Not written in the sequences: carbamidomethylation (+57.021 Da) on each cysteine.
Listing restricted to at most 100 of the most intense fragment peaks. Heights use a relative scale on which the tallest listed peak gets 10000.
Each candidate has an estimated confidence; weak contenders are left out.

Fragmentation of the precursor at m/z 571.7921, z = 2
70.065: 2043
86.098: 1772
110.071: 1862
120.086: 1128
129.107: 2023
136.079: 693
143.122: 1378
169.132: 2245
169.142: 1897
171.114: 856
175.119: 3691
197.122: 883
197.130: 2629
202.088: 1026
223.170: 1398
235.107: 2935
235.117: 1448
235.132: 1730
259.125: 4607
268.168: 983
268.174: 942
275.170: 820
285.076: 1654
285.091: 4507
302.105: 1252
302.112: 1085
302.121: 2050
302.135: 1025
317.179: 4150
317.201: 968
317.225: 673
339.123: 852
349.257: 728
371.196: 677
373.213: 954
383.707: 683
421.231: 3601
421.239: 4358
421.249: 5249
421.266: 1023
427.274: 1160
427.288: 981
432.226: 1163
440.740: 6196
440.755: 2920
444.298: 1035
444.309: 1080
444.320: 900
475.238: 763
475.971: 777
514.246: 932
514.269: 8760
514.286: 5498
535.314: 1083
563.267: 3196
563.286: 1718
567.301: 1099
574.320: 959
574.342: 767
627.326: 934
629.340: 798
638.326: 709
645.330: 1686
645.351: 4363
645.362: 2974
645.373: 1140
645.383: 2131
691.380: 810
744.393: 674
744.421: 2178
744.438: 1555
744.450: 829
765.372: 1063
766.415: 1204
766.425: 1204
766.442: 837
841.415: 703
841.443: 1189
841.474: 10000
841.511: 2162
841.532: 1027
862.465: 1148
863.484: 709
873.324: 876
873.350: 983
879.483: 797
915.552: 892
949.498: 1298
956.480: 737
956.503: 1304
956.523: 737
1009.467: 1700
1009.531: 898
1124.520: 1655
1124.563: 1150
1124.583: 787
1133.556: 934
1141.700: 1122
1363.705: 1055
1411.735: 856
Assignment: WDPVAVEAAGK, 99%
Mods: none; Calculated monoisotopic mass: 1141.5768 Da; Explained intensity: 14%; Bonds covered: 5 of 10; Observed mass: 1141.570 Da; Order not fixed by the main ion series: V4-A5, V6-A8, A9-K11
Annotation: 841.47 = y(9) | 421.24 = y(9)^2 | 744.42 = y(8) | 70.07 = Imm-P | 563.29 = precursor-17^2 | 956.50 = y(10) | 302.11 = b(2) | 574.32 = y(6) | 275.17 = y(3)

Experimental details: The sample comes from Streptomyces globisporus. Streptomyces isolates from the rhizosphere of wild medicinal plants are screened for novel bioactive compounds, with shotgun proteomics used to support discovery and characterization. Isolates were grown in ISP-4 broth for three days and their intracellular proteins were profiled. Experimental condition: material: mycelium; setting: rhizosphere isolate of wild medicinal plants; medium: ISP-4 broth; time: 3 days growth; extract: intracellular proteins, tryptic digest. Cleavage enzyme: trypsin. The data come from TripleTOF 5600.